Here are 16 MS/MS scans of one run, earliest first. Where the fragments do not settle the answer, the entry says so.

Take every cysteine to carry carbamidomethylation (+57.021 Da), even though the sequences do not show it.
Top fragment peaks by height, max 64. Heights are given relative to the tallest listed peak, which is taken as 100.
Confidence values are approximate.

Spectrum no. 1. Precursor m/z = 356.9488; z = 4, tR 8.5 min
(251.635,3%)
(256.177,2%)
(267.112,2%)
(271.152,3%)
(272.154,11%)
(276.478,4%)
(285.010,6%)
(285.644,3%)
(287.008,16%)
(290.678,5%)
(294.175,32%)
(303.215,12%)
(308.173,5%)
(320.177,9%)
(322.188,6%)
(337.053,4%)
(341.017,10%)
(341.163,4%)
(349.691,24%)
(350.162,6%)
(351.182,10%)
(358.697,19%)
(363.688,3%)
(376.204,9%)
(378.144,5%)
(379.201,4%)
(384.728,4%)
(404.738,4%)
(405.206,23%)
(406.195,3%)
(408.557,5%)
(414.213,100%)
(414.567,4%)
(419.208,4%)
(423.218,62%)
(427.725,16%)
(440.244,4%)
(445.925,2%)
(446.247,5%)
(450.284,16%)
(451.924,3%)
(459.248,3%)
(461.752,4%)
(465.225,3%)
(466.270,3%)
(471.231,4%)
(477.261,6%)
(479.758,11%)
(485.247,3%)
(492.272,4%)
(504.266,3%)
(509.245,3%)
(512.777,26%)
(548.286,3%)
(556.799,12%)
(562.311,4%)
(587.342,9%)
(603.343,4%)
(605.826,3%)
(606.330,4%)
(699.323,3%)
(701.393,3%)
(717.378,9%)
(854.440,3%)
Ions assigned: 303.215 = y2 +KR, 603.343 = y4 +HY, 717.378 = y5 +N, 854.440 = y6 +H, 427.725 = y6(2+), 477.261 = y7(2+) +V, 512.777 = y8(2+) +A, 562.311 = y9(2+) +V, 605.826 = y10(2+) +S, 419.208 = y6-NH3(2+), 504.266 = y8-NH3(2+)
Ranked matches:
1) TLSVAVHNHYKR, 99%
From protein: ATP-dependent Clp protease ATP-binding subunit ClpX (clpX, Q9X5N1)

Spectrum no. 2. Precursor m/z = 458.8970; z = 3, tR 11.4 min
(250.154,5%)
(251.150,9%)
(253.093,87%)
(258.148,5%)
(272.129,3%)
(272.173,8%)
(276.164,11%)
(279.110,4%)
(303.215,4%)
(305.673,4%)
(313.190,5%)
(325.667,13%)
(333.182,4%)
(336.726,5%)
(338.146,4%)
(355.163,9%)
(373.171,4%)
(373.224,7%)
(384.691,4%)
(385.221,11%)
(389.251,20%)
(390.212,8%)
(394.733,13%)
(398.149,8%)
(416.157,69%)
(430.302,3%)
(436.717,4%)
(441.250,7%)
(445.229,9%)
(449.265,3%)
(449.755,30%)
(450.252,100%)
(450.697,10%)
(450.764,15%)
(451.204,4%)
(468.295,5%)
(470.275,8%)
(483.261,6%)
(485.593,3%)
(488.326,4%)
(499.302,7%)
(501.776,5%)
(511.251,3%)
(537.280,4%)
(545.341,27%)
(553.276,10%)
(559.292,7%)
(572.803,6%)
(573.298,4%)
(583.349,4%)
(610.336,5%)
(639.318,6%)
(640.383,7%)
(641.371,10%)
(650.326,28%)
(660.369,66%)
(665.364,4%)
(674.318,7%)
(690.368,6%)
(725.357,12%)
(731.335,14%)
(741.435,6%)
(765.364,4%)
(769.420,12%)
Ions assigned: 276.164 = y2 +TR, 390.212 = y3 +N, 553.276 = y4 +Y, 650.326 = y5 +P, 325.667 = y5(2+), 765.364 = y6 +D, 385.221 = b3 +LRD, 610.336 = b5 +PQ, 305.673 = b5(2+), 725.357 = b6 +D
Ranked matches:
1) LRDPQDPYNTR, 90%
From protein: Endolytic murein transglycosylase (agmT, Q1CXZ8)
Likely co-fragmented peptide: WGDGEPTR (2+), giving 373.224 = y3, 416.157 = b4, 674.318 = y6, 731.335 = y7

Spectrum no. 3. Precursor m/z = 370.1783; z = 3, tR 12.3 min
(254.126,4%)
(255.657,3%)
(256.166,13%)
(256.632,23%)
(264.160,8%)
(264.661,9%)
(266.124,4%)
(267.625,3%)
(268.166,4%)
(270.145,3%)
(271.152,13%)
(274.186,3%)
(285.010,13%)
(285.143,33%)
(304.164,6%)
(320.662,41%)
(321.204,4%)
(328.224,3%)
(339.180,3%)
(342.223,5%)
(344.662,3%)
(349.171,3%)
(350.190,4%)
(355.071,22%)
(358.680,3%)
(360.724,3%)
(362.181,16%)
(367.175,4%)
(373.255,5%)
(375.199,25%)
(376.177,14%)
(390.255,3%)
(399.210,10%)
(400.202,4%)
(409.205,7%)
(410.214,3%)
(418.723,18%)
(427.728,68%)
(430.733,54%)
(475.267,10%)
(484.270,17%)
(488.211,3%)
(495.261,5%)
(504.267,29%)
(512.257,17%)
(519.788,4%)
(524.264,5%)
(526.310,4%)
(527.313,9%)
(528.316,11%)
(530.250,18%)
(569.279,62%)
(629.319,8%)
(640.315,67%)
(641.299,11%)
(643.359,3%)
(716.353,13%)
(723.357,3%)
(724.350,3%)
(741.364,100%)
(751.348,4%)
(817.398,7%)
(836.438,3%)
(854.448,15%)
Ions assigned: 399.210 = y3 +SHR, 530.250 = y4 +M, 629.319 = y5 +V, 716.353 = y6 +S, 358.680 = y6(2+), 817.398 = y7 +T, 409.205 = y7(2+), 400.202 = y7-H2O(2+)
Ranked matches:
1) AGYTSVMSHR, 90%
From protein: Enolase (eno, Q1D401)
Likely co-fragmented peptide: AALLTAGHAER (3+), giving 256.166 = b3, 304.164 = y2, 375.199 = y3, 512.257 = y4, 569.279 = y5, 640.315 = y6, 741.364 = y7, 854.448 = y8

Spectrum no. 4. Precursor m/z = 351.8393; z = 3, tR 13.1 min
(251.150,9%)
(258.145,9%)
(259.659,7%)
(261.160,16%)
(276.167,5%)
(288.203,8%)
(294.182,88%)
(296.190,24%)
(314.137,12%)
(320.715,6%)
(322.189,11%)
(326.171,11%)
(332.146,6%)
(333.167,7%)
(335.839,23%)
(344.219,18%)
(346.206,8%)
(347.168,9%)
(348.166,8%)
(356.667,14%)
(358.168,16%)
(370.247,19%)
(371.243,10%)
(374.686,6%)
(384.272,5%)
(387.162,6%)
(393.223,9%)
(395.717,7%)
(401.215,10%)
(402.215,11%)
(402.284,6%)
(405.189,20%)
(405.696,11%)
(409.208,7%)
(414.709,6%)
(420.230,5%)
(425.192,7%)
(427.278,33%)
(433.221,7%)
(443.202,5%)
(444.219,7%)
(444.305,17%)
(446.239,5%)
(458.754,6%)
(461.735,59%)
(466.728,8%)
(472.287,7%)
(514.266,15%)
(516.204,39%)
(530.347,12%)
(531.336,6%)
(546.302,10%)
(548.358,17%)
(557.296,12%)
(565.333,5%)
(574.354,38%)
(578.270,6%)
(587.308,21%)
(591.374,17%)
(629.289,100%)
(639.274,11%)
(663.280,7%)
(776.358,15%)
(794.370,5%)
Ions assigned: 294.182 = y2 +FK, 409.208 = y3 +D, 405.189 = y6(2+) +ERD, 461.735 = y7(2+) +L
Ranked matches:
1) MLERDDFK, 98%
From protein: Tyrosine--tRNA ligase (tyrS, Q1D838)

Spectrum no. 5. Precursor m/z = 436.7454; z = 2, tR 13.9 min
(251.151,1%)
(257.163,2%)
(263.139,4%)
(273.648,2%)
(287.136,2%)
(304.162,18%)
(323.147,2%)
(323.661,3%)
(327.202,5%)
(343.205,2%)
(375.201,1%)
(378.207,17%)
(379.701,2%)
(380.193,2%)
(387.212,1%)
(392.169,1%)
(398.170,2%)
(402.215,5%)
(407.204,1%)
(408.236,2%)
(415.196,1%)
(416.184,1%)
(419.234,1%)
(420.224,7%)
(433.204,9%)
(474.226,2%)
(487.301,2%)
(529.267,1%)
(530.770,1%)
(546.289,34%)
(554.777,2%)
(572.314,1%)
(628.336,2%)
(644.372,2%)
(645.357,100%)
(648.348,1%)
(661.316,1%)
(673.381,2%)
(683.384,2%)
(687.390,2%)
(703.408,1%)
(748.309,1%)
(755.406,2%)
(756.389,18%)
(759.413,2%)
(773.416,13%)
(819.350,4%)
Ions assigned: 304.162 = y2 +ER, 433.204 = y3 +E, 546.289 = y4 +L, 273.648 = y4(2+), 645.357 = y5 +V, 773.416 = y6 +Q, 387.212 = y6(2+), 327.202 = b3 +VQV, 287.136 = y2-NH3, 415.196 = y3-H2O, 529.267 = y4-NH3, 628.336 = y5-NH3, 755.406 = y6-H2O, 756.389 = y6-NH3, 378.207 = y6-H2O(2+)
Ranked matches:
1) VQVLEER, 99%
From protein: Probable ATP-binding protein YbiT (MXAN_3339, Q1D735)

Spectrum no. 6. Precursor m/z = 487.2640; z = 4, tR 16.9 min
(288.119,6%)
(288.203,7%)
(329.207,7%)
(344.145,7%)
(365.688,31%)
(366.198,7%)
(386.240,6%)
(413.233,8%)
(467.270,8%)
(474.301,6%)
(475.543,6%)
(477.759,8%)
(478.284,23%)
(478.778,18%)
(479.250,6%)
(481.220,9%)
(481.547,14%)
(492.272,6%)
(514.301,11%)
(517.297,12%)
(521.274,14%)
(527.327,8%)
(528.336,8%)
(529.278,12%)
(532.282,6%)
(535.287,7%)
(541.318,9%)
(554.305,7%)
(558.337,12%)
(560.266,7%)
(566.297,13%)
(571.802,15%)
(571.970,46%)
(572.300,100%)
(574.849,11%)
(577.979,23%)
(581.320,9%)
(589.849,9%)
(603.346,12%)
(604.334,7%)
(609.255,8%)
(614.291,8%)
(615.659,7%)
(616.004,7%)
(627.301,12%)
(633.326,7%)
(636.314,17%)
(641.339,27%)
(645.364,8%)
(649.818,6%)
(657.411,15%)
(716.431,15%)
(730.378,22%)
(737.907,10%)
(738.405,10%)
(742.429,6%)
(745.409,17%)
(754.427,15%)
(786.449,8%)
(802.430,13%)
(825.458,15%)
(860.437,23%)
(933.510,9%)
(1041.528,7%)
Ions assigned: 558.337 = y5, 657.411 = y6 +V, 329.207 = y6(2+), 786.449 = y7 +E, 933.510 = y8 +F, 467.270 = y8(2+), 581.320 = y10(2+) +VE, 645.364 = y11(2+) +K, 737.907 = y13(2+) +GQ, 492.272 = y13(3+), 802.430 = y14(2+) +E, 535.287 = y14(3+), 577.979 = y15(3+) +Q, 541.318 = y5-NH3, 571.802 = b10-H2O(2+), 636.314 = b11-H2O(2+), 738.405 = y13(2+)+i
Ranked matches:
1) TLQEGQKVEFEVTRGPK, 99%
From protein: Cold-shock protein CspD (cspD, Q1D6F1)
Likely co-fragmented peptide: GMETSEALSEHIR (3+), giving 288.203 = y2, 554.305 = y4, 641.339 = y5, 754.427 = y6, 825.458 = y7

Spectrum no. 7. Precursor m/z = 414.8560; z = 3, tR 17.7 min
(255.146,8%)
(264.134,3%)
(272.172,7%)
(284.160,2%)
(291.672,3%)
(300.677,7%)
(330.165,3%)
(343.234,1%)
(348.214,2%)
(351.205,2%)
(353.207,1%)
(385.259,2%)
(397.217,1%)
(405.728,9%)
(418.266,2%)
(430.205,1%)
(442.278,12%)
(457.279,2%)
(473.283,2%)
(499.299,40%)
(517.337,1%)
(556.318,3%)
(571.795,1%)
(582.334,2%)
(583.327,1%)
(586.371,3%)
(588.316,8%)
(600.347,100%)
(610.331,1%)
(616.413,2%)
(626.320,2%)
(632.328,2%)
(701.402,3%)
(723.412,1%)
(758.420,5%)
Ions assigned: nothing assigned
Ranked matches:
1) SSYSFGWSHGK, 60%
Likely co-fragmented peptide: DITGGLPR (2+), giving 272.172 = y2, 330.165 = b3, 385.259 = y3, 442.278 = y4, 499.299 = y5, 600.347 = y6

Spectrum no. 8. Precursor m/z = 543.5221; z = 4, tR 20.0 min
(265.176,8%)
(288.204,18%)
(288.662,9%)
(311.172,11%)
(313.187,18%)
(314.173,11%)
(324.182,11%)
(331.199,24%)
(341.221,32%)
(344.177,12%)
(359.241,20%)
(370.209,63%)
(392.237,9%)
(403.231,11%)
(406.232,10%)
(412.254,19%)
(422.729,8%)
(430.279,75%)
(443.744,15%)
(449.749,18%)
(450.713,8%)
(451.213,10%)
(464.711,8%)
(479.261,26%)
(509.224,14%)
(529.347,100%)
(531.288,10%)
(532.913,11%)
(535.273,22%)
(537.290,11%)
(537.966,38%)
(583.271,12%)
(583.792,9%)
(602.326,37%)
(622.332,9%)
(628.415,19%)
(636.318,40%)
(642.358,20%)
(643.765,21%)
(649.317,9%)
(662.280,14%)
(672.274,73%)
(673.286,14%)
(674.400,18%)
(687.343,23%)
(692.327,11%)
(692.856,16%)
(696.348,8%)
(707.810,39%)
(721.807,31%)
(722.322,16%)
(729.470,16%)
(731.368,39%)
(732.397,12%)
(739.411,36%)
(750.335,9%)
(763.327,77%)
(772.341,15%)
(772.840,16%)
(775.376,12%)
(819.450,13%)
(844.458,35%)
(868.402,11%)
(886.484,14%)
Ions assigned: 359.241 = y3 +LRA, 430.279 = y4 +A, 529.347 = y5 +V, 265.176 = y5(2+), 628.415 = y6 +V, 729.470 = y7 +T, 622.332 = y13(2+), 451.213 = b3 +MYR, 464.711 = b8(2+), 643.765 = b12(2+), 672.274 = b13(2+) +G, 721.807 = b14(2+) +V, 772.341 = b15(2+) +T, 775.376 = y16-NH3(2+), 763.327 = b15-H2O(2+), 772.840 = b15(2+)+i
Ranked matches:
1) MYRPGEGHEGGDGVTVVALRA, 90%
From protein: Endonuclease MutS2 (mutS2, Q1D4Q8)
Likely co-fragmented peptide: ELLEAQDIR (2+), giving 288.204 = y2, 403.231 = y3, 531.288 = y4, 602.326 = y5, 731.368 = y6, 844.458 = y7

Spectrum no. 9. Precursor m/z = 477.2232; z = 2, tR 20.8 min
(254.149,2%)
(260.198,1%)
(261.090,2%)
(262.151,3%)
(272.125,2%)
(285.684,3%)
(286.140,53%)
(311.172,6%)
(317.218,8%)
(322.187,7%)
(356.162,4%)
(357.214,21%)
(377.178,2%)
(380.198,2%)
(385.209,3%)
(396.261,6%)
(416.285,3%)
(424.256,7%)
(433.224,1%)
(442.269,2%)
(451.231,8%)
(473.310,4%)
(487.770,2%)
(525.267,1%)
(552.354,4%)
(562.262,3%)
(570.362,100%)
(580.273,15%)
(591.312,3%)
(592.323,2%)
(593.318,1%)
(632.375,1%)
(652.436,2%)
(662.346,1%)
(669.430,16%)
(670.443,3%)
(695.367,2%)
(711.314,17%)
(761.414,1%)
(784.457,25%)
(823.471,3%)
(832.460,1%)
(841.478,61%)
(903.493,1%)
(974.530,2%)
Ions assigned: 322.187 = y2 +FR, 451.231 = y3 +E, 580.273 = y4 +E, 711.314 = y5 +M, 356.162 = y5(2+), 433.224 = y3-H2O, 562.262 = y4-H2O
Ranked matches:
1) ELMEEFR, 90%
From protein: General secretion pathway protein A (MXAN_5765, Q1D0C1)
Likely co-fragmented peptide: LGDVPGVGIK (2+), giving 260.198 = y2, 286.140 = b3, 317.218 = y3, 385.209 = b4, 416.285 = y4, 473.310 = y5, 570.362 = y6, 669.430 = y7, 784.457 = y8, 841.478 = y9

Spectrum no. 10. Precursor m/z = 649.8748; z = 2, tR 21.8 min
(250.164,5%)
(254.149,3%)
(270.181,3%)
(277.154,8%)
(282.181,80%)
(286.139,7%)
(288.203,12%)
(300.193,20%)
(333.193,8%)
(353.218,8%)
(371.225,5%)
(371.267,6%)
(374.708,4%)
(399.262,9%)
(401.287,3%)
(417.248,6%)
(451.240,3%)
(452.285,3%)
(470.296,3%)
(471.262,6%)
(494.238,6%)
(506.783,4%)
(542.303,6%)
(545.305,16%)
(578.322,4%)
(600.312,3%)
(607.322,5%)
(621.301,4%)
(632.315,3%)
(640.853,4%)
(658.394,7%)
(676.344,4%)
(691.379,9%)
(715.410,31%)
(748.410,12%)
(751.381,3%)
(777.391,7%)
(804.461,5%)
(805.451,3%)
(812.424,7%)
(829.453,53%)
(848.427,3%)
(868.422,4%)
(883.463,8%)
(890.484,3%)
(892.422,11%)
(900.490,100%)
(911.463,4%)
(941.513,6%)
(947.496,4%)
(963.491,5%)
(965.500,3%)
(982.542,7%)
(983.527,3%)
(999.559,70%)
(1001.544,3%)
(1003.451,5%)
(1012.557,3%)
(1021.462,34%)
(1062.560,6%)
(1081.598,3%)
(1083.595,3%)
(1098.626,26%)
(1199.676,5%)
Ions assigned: 288.203 = y2 +IR, 417.248 = y3 +E, 545.305 = y4 +Q, 658.394 = y5 +I, 715.410 = y6 +G, 829.453 = y7 +N, 900.490 = y8 +A, 999.559 = y9 +V, 1098.626 = y10 +V, 1199.676 = y11 +T, 300.193 = b3 +VTV, 399.262 = b4 +V, 470.296 = b5 +A, 812.424 = y7-NH3, 883.463 = y8-NH3, 1081.598 = y10-NH3, 282.181 = b3-H2O, 452.285 = b5-H2O, 371.267 = a4, 270.181 = internal VVA
Ranked matches:
1) VTVVANGIQEIR, 99%
From protein: Nucleoid-associated protein MXAN_1931 (MXAN_1931, Q1DAZ8)
Likely co-fragmented peptide: YIEDTCDLIR (2+), giving 277.154 = b2, 401.287 = y3, 676.344 = y5, 777.391 = y6, 892.422 = y7, 1021.462 = y8

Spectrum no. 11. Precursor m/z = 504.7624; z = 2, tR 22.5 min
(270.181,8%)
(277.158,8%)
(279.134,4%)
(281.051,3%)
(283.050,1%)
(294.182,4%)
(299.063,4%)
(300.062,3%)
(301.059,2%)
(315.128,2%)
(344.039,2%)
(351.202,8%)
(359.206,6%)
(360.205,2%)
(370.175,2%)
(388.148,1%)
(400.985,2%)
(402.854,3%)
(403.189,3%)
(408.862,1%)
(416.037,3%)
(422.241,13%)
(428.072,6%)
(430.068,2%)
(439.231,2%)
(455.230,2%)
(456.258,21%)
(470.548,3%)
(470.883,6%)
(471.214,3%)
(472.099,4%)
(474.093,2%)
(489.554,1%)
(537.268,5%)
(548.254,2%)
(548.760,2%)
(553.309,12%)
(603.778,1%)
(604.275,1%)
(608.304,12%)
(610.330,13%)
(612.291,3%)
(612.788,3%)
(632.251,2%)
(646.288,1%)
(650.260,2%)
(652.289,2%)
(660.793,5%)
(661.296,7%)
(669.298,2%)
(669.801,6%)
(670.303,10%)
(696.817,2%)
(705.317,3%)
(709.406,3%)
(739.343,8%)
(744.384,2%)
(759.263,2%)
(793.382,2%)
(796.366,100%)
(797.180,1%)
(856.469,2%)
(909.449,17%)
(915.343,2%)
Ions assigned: 294.182 = y2 +FK, 351.202 = y3 +G, 422.241 = y4 +A, 537.268 = y5 +D, 608.304 = y6 +A, 739.343 = y7 +M, 370.175 = y7(2+), 796.366 = y8 +G, 909.449 = y9 +L, 455.230 = y9(2+), 270.181 = b3 +VLG, 277.158 = y2-NH3, 315.128 = internal ADAG
Ranked matches:
1) VLGMADAGFK, 99%
From protein: 3-hydroxyacyl-CoA dehydrogenase (MXAN_5136, Q1D233)

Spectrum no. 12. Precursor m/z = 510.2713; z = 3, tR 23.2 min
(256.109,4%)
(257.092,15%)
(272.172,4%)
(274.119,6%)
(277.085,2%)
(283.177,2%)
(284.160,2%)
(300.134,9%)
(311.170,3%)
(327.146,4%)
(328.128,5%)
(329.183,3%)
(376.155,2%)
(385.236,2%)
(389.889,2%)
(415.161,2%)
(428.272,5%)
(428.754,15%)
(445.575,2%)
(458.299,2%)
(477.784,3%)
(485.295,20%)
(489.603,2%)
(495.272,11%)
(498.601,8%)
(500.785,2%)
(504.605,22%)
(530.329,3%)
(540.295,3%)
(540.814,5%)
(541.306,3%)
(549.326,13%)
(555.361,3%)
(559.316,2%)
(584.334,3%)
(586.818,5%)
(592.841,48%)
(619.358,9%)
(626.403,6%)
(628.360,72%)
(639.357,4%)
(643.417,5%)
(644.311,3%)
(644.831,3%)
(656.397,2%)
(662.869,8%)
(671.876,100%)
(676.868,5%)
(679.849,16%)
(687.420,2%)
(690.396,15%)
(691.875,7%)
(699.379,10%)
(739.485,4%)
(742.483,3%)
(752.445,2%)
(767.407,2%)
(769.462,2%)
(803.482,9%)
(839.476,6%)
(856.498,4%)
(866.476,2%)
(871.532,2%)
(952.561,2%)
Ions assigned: 559.316 = y5, 687.420 = y6 +K, 871.532 = y8 +AL, 586.818 = y11(2+) +GED, 679.849 = y13(2+) +AD, 541.306 = y5-H2O, 504.605 = p-NH3(3+)
Ranked matches:
1) AVADGEDALKELAAR, 90%
From protein: PilR2 (pilR2, Q306N7)

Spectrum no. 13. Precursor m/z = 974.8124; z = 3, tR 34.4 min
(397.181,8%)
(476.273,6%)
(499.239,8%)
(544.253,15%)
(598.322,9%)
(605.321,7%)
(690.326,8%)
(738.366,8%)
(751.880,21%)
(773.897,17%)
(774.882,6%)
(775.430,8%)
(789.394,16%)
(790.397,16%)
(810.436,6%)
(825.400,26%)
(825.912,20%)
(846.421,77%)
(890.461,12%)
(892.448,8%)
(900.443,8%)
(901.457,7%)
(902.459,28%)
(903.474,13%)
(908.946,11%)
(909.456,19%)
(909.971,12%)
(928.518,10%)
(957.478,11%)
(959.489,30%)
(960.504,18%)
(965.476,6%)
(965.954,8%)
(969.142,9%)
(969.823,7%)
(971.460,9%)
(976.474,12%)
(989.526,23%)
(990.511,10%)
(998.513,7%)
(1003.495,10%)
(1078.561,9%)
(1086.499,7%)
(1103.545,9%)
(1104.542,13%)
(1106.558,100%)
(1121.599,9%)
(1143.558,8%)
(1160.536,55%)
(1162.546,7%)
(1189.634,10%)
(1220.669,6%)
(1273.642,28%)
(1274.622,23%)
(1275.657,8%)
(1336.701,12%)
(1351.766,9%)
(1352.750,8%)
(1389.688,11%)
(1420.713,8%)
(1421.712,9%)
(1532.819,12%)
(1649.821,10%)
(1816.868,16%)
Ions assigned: 476.273 = y4, 605.321 = y5 +E, 846.421 = y8 +PGS, 1103.545 = y10 +QE, 1160.536 = y11 +G, 1273.642 = y12 +L, 1420.713 = y13 +F, 1816.868 = y17, 908.946 = y17(2+), 690.326 = b6, 789.394 = b7 +V, 902.459 = b8 +L, 959.489 = b9 +G, 1106.558 = b10 +F, 751.880 = b14(2+), 1649.821 = b15 +F, 825.400 = b15(2+), 1086.499 = y10-NH3, 900.443 = y17-NH3(2+), 1274.622 = y24-H2O(2+), 397.181 = b4-NH3, 544.253 = b5-NH3, 901.457 = b17-H2O(2+), 965.476 = b18-H2O(2+), 969.142 = p-NH3(3+), 909.456 = y17(2+)+i, 1421.712 = y13+i
Ranked matches:
1) RAEGFEVLGFPANNFLGQEPGSESEIK, 90%
From protein: Glutathione peroxidase (MXAN_7090, Q1CWM0)

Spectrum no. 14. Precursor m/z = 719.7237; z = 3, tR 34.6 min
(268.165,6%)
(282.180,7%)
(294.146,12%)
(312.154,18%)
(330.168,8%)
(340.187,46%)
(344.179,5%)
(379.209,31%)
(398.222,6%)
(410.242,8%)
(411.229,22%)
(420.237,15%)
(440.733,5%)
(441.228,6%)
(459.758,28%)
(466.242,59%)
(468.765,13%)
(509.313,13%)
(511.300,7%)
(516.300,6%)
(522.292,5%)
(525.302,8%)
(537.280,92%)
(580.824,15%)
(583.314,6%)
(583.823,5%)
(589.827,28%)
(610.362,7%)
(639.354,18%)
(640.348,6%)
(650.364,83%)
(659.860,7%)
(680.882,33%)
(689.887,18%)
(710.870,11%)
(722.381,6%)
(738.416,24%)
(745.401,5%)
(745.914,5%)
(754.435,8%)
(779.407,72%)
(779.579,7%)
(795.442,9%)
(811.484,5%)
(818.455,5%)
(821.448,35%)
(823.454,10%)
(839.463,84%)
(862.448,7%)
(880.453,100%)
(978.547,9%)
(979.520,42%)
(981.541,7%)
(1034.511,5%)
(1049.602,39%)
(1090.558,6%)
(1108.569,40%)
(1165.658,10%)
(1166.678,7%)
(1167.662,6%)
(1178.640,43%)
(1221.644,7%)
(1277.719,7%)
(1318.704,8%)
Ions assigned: 379.209 = y3 +GFR, 466.242 = y4 +S, 537.280 = y5 +A, 650.364 = y6 +I, 779.407 = y7 +E, 880.453 = y8 +T, 440.733 = y8(2+), 979.520 = y9 +V, 1108.569 = y10 +E, 1221.644 = y11 +I, 1318.704 = y12 +P, 659.860 = y12(2+), 268.165 = b3 +VPA, 509.313 = b5 +IQ, 610.362 = b6 +T, 738.416 = b7 +Q, 839.463 = b8 +T, 1049.602 = b10 +PI, 1178.640 = b11 +E, 1277.719 = b12 +V, 862.448 = y8-H2O, 1090.558 = y10-H2O, 821.448 = b8-H2O, 282.180 = internal PAI, 312.154 = internal EVT-H2O, 330.168 = internal EVT, 340.187 = internal PIE, 410.242 = internal PAIQ
Ranked matches:
1) VPAIQTQTPIEVTEIASGFR, 98%
From protein: Lipoprotein (MXAN_2188, Q1DAB2)

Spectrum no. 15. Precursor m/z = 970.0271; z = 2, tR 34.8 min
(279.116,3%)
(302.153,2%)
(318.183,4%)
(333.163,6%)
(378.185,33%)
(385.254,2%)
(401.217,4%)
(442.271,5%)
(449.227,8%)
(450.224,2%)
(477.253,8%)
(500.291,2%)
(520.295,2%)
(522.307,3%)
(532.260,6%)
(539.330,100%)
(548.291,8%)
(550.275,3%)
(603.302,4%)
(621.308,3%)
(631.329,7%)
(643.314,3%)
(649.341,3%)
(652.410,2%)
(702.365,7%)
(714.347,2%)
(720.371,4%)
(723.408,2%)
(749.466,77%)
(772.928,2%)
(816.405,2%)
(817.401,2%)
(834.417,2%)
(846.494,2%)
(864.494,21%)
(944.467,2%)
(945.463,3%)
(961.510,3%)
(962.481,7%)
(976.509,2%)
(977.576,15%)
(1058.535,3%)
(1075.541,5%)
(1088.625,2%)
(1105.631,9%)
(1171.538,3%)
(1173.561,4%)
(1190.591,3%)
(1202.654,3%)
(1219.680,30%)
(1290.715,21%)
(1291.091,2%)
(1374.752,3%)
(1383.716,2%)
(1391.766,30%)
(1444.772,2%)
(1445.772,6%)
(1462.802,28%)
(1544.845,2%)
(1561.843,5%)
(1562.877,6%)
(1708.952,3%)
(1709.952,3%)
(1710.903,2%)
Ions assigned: 385.254 = y3 +PLR, 539.330 = y5 +PG, 652.410 = y6 +I, 749.466 = y7 +P, 864.494 = y8 +D, 977.576 = y9 +L, 1105.631 = y10 +Q, 1219.680 = y11 +N, 1290.715 = y12 +A, 1391.766 = y13 +T, 1462.802 = y14 +A, 1708.952 = y16 +FV, 378.185 = b3 +VMF, 477.253 = b4 +V, 548.291 = b5 +A, 649.341 = b6 +T, 720.371 = b7 +A, 834.417 = b8 +N, 962.481 = b9 +Q, 1190.591 = b11 +LD, 522.307 = y5-NH3, 1202.654 = y11-NH3, 1374.752 = y13-NH3, 1445.772 = y14-NH3, 1544.845 = y15-NH3, 772.928 = y15-NH3(2+), 631.329 = b6-H2O, 702.365 = b7-H2O, 816.405 = b8-H2O, 817.401 = b8-NH3, 944.467 = b9-H2O, 1058.535 = b10-NH3, 1173.561 = b11-NH3, 520.295 = a5, 961.510 = p-NH3(2+), 279.116 = internal MF, 318.183 = internal FVA, 1709.952 = y16+i
Ranked matches:
1) VMFVATANQLDPIPGPLR, 99%

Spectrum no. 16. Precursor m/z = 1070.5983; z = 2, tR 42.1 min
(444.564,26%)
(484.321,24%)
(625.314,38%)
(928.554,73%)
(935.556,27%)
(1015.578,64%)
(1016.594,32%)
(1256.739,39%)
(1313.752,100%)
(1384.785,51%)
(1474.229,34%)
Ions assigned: 928.554 = y8, 1015.578 = y9 +S, 1256.739 = y11 +QL, 1313.752 = y12 +G, 1384.785 = y13 +A, 484.321 = y4-H2O, 625.314 = b6-H2O
Ranked matches:
1) TVLAEELAGQLSPLTDTLLR, 90%
From protein: Vegetative protein (MXAN_3496, Q1D6N3)

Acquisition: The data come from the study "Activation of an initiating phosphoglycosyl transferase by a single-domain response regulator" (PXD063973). The sample is from Myxococcus xanthus DK 1622. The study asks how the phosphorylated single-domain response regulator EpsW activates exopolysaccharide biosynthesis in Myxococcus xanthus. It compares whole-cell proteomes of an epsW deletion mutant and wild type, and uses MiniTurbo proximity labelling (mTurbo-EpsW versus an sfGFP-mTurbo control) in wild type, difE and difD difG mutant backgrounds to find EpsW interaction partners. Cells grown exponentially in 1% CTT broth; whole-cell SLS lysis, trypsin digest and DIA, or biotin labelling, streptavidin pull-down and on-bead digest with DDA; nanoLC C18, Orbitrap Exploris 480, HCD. Experimental condition: strain: DK1622 background; material: cells. Protein cleavage by trypsin. The fragmentation method was HCD, and the measurements were made on Orbitrap Exploris 480.